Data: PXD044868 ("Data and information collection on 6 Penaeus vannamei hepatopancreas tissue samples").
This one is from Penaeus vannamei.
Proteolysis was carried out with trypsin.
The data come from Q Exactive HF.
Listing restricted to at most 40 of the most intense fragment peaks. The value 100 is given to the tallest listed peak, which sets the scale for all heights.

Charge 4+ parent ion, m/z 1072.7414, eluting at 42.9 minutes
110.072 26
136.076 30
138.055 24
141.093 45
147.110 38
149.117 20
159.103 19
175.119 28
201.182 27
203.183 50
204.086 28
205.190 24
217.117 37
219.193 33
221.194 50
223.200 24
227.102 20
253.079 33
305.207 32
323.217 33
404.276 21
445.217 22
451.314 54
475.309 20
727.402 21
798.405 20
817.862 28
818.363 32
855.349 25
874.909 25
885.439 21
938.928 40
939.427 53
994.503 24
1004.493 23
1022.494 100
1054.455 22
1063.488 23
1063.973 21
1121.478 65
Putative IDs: none found
Precursor neutral mass: 4286.936 Da